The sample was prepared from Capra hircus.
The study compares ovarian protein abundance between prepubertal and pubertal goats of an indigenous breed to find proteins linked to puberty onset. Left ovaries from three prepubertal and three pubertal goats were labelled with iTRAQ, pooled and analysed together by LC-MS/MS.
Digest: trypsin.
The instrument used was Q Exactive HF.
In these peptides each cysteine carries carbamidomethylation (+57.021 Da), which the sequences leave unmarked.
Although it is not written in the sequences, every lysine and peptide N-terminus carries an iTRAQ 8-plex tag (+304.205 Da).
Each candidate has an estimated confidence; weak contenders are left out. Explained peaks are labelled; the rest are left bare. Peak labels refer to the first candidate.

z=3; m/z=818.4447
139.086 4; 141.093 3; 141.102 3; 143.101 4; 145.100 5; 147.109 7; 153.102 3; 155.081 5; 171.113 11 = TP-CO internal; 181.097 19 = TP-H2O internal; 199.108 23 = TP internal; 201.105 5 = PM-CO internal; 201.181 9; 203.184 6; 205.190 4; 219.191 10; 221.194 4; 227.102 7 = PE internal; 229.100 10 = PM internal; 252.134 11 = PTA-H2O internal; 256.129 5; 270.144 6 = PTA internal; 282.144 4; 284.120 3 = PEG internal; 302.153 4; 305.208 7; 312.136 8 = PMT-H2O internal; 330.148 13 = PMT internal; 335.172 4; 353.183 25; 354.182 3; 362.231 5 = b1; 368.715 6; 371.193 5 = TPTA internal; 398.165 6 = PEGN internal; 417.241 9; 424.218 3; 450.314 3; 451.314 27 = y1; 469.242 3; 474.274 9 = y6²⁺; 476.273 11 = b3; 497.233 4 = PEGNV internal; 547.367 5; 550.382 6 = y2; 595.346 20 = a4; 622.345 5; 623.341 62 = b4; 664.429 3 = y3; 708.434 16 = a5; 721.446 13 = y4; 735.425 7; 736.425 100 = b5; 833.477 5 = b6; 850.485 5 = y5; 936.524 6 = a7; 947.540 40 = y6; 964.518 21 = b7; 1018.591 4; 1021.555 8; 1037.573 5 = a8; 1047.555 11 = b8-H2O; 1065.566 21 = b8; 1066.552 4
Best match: GGGFLPMTPTATAPEGNVK
Chance of being right: 0.99
Modifications: only the fixed ones
Chemical formula: C95[13C]14H177N27[15N]2O32S
Calculated mass: 2452.3246 Da
Backbone bonds with an ion: 13 of 18
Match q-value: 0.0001
Taxon: Capra hircus
Precursor neutral mass: 2452.312 Da
Residues the ladder does not order: P9-A13